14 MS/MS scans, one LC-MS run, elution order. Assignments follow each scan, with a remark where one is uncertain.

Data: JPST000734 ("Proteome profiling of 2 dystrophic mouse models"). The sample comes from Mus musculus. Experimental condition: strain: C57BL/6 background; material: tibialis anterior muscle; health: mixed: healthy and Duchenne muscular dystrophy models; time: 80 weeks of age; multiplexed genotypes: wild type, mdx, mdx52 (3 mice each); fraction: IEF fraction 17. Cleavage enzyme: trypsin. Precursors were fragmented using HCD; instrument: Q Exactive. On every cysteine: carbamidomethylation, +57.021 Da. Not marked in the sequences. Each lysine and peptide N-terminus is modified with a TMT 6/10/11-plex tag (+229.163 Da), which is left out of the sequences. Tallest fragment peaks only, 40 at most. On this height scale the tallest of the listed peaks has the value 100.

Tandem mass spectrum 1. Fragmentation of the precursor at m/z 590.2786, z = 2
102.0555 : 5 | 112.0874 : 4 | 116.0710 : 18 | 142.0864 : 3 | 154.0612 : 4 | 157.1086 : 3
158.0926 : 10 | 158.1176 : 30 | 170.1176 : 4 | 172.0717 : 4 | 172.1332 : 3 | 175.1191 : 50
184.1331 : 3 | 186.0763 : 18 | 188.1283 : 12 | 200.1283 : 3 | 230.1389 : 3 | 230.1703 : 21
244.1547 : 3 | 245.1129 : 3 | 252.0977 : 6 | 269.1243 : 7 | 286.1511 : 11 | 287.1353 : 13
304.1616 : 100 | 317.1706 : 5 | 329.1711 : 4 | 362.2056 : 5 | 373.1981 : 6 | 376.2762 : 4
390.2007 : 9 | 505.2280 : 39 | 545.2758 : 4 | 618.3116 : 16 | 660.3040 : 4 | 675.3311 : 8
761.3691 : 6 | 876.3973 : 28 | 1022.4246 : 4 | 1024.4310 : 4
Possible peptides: {"CDLE(me)DER": "very likely, 90%"}
PTMs: methylation on E4; Precursor mass error: -1.2 ppm; Matched intensity: 67%
Assignments:
immonium E	102.0555
immonium R-NH3	112.0874
y1-H2O	157.1086
y1-NH3	158.0926
y1	175.1191
tag ion	230.1703
y2-H2O	286.1511
y2-NH3	287.1353
y2	304.1616
a1	362.2056
b1	390.2007
b2	505.2280
b3	618.3116
y5	675.3311
b4	761.3691
b5	876.3973

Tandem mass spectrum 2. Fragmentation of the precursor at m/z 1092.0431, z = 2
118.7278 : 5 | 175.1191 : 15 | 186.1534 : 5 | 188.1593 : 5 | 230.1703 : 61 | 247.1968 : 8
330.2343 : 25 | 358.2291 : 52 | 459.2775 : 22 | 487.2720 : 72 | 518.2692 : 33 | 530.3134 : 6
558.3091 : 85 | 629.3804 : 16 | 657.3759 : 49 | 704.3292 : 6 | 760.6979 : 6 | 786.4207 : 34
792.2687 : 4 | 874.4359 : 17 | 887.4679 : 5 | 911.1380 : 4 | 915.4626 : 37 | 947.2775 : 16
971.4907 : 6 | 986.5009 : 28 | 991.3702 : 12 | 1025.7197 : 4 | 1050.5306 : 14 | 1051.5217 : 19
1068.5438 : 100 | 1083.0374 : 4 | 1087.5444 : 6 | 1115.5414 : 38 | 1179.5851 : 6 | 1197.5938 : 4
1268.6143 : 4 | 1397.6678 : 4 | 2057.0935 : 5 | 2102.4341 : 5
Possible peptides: {"QEAVEEAEPPGLGEGAQSR": "near certain, 99%"}
PTMs: only the fixed ones; Precursor mass error: +0.5 ppm; Matched intensity: 91%
Assignments:
y1	175.1191
tag ion	230.1703
a1	330.2343
b1	358.2291
a2	459.2775
b2	487.2720
y5	518.2692
a3	530.3134
b3	558.3091
a4	629.3804
b4	657.3759
y7	704.3292
b5	786.4207
y9	874.4359
a6	887.4679
b6	915.4626
y10	971.4907
b7	986.5009
y11-H2O	1050.5306
y11-NH3	1051.5217
y11	1068.5438
p-H2O++	1083.0374
a8	1087.5444
b8	1115.5414
y12-H2O	1179.5851
y12	1197.5938
y13	1268.6143
y14	1397.6678

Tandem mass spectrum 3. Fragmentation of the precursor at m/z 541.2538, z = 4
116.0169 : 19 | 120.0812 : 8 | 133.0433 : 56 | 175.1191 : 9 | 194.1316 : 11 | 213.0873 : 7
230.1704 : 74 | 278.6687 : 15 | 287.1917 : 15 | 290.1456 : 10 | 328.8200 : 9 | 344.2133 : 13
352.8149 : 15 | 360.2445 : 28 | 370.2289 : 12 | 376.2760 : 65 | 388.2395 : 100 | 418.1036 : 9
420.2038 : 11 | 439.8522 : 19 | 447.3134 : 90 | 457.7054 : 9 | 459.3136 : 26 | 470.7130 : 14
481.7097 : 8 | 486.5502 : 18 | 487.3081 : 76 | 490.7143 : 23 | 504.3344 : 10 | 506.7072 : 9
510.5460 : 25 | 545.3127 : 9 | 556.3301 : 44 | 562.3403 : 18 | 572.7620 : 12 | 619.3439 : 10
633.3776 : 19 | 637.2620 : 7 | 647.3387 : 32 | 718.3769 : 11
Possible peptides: {"GTVCAANDFNPDADAK with a calcium ion in place of two protons (+37.947 Da) (unlocalised)": "very likely, 90%"}
Assignments:
immonium F	120.0812
immonium C(cam)	133.0433
tag ion	230.1704
b1	287.1917
a2	360.2445
b2-H2O	370.2289
y1	376.2760
b2	388.2395
y2	447.3134
a3	459.3136
b3	487.3081
y7-NH3++	490.7143
y3-NH3	545.3127
y3	562.3403
y8++	572.7620
a4	619.3439
y4	633.3776
b4	647.3387
b5	718.3769

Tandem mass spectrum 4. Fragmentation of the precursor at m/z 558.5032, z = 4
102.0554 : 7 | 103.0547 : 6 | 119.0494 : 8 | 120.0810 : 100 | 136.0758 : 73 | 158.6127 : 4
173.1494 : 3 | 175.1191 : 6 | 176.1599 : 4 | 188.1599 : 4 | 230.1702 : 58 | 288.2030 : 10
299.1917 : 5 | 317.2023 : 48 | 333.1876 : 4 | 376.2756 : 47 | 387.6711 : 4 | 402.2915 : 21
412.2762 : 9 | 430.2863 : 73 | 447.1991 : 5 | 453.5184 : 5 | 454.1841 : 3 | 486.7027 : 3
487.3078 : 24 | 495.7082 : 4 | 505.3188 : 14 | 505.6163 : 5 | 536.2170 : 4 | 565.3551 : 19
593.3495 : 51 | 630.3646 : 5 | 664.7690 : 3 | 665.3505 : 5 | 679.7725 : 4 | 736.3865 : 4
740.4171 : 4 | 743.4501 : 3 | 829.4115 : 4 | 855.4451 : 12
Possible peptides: {"SLYFDEQESEACEK with a calcium ion in place of two protons (+37.947 Da); the site is not settled": "very likely, 90%"}
Assignments:
immonium E	102.0554
immonium F	120.0810
immonium Y	136.0758
tag ion	230.1702
b1	317.2023
y1	376.2756
a2	402.2915
b2-H2O	412.2762
b2	430.2863
y6-H2O++	486.7027
y2-H2O	487.3078
y6++	495.7082
y2	505.3188
a3	565.3551
b3	593.3495
y3	665.3505
y9-H2O++	679.7725
y4	736.3865
b4	740.4171
b5	855.4451

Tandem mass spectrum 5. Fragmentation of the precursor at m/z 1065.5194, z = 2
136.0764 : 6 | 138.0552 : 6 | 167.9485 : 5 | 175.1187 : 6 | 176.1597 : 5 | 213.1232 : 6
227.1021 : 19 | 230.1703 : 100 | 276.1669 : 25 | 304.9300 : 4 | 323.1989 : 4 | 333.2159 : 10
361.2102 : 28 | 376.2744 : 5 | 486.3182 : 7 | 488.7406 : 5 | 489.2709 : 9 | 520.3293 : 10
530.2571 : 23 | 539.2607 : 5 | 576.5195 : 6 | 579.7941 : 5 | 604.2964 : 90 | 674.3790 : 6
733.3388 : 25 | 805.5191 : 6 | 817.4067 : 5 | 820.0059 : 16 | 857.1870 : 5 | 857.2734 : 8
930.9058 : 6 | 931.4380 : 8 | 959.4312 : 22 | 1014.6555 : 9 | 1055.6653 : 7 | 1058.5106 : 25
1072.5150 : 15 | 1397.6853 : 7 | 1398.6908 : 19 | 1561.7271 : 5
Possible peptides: {"MQDEPELPGSPE(me)ATETR": "toss-up, 45%", "MQDEPELPGSPEATE(me)TR": "toss-up, 45%"}
Assignments (top candidate):
y1	175.1187
internal EP	227.1021
tag ion	230.1703
y2	276.1669
a1	333.2159
b1	361.2102
b2	489.2709
b3	604.2964
b4	733.3388
y7	817.4067
a6	931.4380
b6	959.4312
y10	1058.5106
b7	1072.5150
y13	1397.6853

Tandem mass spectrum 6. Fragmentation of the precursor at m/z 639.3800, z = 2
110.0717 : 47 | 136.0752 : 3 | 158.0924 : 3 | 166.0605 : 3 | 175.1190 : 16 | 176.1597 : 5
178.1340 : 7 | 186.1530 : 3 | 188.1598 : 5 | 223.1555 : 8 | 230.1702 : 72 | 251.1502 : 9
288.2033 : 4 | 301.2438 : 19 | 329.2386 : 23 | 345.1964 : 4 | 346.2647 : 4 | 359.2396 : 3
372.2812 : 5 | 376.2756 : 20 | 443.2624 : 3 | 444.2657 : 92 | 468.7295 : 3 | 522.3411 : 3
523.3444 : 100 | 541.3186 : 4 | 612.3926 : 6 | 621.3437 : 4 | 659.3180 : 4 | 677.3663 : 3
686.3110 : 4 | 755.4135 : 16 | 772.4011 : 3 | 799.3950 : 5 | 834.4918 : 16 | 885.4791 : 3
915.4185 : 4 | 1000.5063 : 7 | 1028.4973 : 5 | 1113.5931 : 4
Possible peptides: {"VDPAE(me)FK": "very likely, 90%"}
PTMs: methylation on E5; Precursor mass error: +1.7 ppm; Matched intensity: 66%
Assignments:
tag ion	230.1702
a1	301.2438
b1	329.2386
y1	376.2756
b2	444.2657
y2	523.3444
b3	541.3186
b5	755.4135
y5	834.4918

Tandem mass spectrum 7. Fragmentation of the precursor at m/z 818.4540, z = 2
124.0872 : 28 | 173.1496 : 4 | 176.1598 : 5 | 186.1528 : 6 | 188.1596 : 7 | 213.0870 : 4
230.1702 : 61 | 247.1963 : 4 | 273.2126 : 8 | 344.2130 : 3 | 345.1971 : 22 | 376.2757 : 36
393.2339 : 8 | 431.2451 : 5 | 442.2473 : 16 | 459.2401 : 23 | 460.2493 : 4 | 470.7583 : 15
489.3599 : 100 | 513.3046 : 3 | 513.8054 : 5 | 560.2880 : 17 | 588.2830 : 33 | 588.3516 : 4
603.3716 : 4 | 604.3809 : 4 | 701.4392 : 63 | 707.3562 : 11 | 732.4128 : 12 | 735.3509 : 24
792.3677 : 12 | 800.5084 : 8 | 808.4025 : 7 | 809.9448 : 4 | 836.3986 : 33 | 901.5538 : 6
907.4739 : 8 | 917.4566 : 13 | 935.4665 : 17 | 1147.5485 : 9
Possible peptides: {"N(deam)NEFTVPDLK": "likely, 80%", "NN(deam)EFTVPDLK": "long shot, 15%"}
Assignments (top candidate):
internal PD	213.0870
tag ion	230.1702
b1	345.1971
y1	376.2757
a2	431.2451
b2	459.2401
y2	489.3599
a3	560.2880
b3	588.2830
y3	604.3809
y4	701.4392
a4	707.3562
b4	735.3509
y5	800.5084
a5	808.4025
p-NH3++	809.9448
b5	836.3986
y6	901.5538
a6	907.4739
b6-H2O	917.4566
b6	935.4665
b8	1147.5485

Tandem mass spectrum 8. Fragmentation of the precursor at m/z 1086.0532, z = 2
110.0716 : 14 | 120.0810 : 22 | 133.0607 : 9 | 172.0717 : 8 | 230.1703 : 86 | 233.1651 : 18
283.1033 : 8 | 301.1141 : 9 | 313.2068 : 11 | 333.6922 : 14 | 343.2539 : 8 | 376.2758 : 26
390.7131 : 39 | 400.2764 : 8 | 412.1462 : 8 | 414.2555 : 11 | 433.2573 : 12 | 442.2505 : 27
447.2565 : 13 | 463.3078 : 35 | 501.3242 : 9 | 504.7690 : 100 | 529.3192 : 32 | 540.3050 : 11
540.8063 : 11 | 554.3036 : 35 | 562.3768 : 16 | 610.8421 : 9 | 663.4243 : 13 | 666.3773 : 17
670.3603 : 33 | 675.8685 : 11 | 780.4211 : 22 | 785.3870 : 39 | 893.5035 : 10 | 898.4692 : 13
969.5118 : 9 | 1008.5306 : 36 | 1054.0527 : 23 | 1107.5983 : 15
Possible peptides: {"M(ox)EIDDLASNME(me)TVSK": "long shot, 15%", "M(ox)E(me)IDDLASNMETVSK": "long shot, 15%"}
Assignments (top candidate):
tag ion	230.1703
y1	376.2758
b2-CH4SO	442.2505
y2	463.3078
y3	562.3768
y4	663.4243
b4-CH4SO	670.3603
b5-CH4SO	785.3870
b6-CH4SO	898.4692
b7-CH4SO	969.5118
p-CH4SO++	1054.0527

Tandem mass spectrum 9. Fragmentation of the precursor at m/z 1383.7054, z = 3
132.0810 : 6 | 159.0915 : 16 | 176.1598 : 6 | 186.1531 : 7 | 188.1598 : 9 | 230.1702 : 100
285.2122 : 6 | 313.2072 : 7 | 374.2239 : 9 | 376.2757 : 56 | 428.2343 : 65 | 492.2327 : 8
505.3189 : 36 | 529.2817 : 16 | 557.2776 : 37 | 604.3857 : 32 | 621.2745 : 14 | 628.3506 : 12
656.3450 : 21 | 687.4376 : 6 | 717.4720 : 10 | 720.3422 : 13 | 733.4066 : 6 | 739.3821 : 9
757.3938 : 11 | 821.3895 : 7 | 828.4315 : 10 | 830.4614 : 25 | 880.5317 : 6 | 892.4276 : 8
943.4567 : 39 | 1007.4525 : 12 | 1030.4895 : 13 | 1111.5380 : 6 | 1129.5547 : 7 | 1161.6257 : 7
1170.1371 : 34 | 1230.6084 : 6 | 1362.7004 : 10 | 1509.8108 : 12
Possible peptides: {"M(ox)DEVTADSVTLSWEPPKYDGGSSINNYIVEK picked at isotope +1": "very likely, 90%"}
PTMs: oxidation on M1; Matched intensity: 86%
Assignments:
immonium W	159.0915
tag ion	230.1702
y1	376.2757
b2-CH4SO	428.2343
b2	492.2327
y2	505.3189
b3-CH4SO	557.2776
y3	604.3857
b3	621.2745
b4-CH4SO	656.3450
y4	717.4720
b4	720.3422
internal PKYD	733.4066
b5-CH4SO	757.3938
b5	821.3895
b6-CH4SO	828.4315
internal PPKYD	830.4614
y5	880.5317
b6	892.4276
b7-CH4SO	943.4567
b7	1007.4525
b8-CH4SO	1030.4895
b9-CH4SO	1129.5547
y17-NH3++	1161.6257
y17++	1170.1371
b10-CH4SO	1230.6084
y20-NH3++	1362.7004
y12	1509.8108

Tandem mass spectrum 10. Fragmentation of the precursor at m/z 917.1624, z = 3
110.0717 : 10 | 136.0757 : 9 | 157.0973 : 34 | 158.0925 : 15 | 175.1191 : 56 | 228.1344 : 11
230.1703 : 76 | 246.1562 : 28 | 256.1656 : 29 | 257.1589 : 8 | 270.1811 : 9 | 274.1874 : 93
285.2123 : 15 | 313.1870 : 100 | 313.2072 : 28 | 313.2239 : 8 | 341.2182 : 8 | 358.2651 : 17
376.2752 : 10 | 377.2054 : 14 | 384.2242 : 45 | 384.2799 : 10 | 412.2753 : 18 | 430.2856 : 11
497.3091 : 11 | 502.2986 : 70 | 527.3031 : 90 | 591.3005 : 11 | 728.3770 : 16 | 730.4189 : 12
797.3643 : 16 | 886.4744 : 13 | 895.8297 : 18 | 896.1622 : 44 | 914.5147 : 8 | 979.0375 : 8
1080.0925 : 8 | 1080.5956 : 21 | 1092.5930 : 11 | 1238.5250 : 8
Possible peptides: {"M(ox)VN(deam)SNLASVEELKEIDVEVR": "very likely, 85%"}
PTMs: oxidation on M1 and deamidation on N3; Precursor mass error: +1.2 ppm; Matched intensity: 54%
Assignments:
y1-NH3	158.0925
y1	175.1191
tag ion	230.1703
y2-NH3	257.1589
y2	274.1874
b1	377.2054
b2-CH4SO	412.2753
y4	502.2986
b3-CH4SO	527.3031
b3	591.3005
b5-CH4SO	728.3770
p-CH4SO+++	895.8297
p-CH4SO+++ M+1	896.1622
y17++	1080.0925
y17++ M+1	1080.5956

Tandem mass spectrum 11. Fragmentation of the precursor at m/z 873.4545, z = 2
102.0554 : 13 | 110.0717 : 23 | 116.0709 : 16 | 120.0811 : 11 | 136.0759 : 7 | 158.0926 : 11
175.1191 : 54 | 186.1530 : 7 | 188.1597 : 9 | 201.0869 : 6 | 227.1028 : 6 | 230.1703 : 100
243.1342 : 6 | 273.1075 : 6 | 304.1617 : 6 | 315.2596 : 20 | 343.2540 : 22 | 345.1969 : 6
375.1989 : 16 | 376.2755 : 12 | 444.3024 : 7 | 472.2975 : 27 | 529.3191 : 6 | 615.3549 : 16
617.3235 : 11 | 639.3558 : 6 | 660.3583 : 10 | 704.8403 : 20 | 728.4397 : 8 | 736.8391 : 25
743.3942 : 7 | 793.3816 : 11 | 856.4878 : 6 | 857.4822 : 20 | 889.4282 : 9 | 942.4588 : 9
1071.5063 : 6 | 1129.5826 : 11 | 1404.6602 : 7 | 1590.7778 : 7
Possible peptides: {"IEE(me)LEE(me)EIEAER": "long shot, 30%", "IEE(me)LEEE(me)IEAER": "long shot, 30%", "IEE(me)LEE(me)ELEAER": "long shot, 30%"}
Assignments (top candidate):
immonium E	102.0554
y1-NH3	158.0926
y1	175.1191
internal EA	201.0869
tag ion	230.1703
internal LE	243.1342
internal EE(me)	273.1075
y2	304.1617
a1	315.2596
b1	343.2540
y3	375.1989
a2	444.3024
b2	472.2975
b3	615.3549
y5	617.3235
b4	728.4397
b5	857.4822
y7	889.4282
b7	1129.5826

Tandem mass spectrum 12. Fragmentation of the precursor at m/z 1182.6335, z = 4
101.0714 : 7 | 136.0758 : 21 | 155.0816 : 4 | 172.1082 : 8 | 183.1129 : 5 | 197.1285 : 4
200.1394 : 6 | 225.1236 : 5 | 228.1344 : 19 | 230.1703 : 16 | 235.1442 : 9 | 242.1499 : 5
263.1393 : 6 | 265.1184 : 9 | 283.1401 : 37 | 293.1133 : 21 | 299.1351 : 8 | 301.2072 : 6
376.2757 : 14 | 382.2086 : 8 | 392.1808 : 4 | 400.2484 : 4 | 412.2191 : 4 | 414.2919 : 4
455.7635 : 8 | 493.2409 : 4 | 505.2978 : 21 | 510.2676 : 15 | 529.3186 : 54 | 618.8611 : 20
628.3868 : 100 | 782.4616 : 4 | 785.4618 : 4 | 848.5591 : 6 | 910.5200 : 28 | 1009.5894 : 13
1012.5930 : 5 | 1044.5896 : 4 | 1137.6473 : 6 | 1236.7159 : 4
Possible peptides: {"AIDVPGQVQVYELQPSN(deam)LEAEQPLQEIM(ox)GAVVADKDK picked at isotope +1": "toss-up, 55%", "AIDVPGQVQVYELQPSNLEAEQ(deam)PLQEIM(ox)GAVVADKDK picked at isotope +1": "long shot, 15%", "AIDVPGQVQVYELQ(deam)PSNLEAEQPLQEIM(ox)GAVVADKDK picked at isotope +1": "long shot, 15%", "AIDVPGQVQVYELQPSNLEAEQPLQEIM(ox)GAVVADKDK picked at isotope +2": "long shot, 5%"}
Assignments (top candidate):
immonium Q	101.0714
immonium Y	136.0758
internal PG	155.0816
internal VP	197.1285
internal QV-CO	200.1394
internal QV	228.1344
tag ion	230.1703
internal VY-CO	235.1442
internal LQ	242.1499
internal VY	263.1393
internal YE-CO	265.1184
internal PGQ	283.1401
internal YE	293.1133
b1	301.2072
y1	376.2757
internal VPGQ	382.2086
internal VYE	392.1808
b2	414.2919
internal PGQVQ	510.2676
b3	529.3186
b4	628.3868
b6	782.4616
y3	848.5591
b7	910.5200
b8	1009.5894
y15-CH4SO++	1012.5930
y15++	1044.5896
b9	1137.6473
b10	1236.7159

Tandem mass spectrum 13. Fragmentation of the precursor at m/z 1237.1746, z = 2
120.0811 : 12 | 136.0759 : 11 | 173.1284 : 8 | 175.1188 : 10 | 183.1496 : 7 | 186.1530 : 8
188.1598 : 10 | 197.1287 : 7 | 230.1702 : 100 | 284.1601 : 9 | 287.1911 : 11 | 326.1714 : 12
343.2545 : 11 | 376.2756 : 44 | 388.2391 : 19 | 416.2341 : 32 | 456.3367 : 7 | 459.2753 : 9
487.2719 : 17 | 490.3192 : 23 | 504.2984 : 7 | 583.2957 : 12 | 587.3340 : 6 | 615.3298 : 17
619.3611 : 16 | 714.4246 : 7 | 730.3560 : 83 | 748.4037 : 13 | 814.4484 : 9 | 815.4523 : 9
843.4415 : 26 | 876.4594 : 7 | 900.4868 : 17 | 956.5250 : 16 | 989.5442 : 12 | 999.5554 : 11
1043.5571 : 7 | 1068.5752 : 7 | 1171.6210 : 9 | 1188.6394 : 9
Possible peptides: {"GEAQDLLSQIAQLQEENK picked at isotope +1": "near certain, 99%"}
PTMs: only the fixed ones; Matched intensity: 72%
Assignments:
tag ion	230.1702
b1	287.1911
y1	376.2756
a2	388.2391
b2	416.2341
a3	459.2753
b3	487.2719
y2	490.3192
a4	587.3340
b4	615.3298
y3	619.3611
b5	730.3560
y4	748.4037
y12++	815.4523
b6	843.4415
y5	876.4594
b7	956.5250
y6	989.5442
b8	1043.5571
b9	1171.6210
y8	1188.6394

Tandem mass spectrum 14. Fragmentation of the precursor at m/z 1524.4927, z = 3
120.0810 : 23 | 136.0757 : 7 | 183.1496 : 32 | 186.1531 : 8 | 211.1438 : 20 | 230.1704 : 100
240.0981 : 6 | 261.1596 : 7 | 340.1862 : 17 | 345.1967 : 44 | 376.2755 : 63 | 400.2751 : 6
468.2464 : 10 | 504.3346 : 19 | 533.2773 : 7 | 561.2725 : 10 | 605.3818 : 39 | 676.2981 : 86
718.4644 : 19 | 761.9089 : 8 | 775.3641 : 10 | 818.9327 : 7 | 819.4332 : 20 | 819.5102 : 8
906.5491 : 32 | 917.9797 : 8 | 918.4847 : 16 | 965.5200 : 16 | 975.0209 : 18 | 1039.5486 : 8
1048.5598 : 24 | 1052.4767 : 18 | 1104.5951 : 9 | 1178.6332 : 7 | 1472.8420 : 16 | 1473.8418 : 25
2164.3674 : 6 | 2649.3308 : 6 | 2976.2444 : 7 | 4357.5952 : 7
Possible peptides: {"DSEDVYNLKN(deam)PTLFIFAENDTVIPLEQVSTLTQK picked at isotope +1": "toss-up, 55%", "DSEDVYNLKNPTLFIFAENDTVIPLEQVSTLTQK picked at isotope +2": "long shot, 30%"}
Assignments (top candidate):
immonium F	120.0810
immonium Y	136.0757
internal IP-CO	183.1496
internal IP	211.1438
tag ion	230.1704
internal LF	261.1596
internal PLE	340.1862
b1	345.1967
y1	376.2755
internal PLEQ	468.2464
y2	504.3346
a3	533.2773
b3	561.2725
y3	605.3818
b4	676.2981
y4	718.4644
b9++	761.9089
b5	775.3641
b10++	819.4332
y5	819.5102
y6	906.5491
b12++	918.4847
b13++	975.0209
b14-H2O++	1039.5486
b14++	1048.5598
b7	1052.4767
b16++	1178.6332
y11	1472.8420
y11 M+1	1473.8418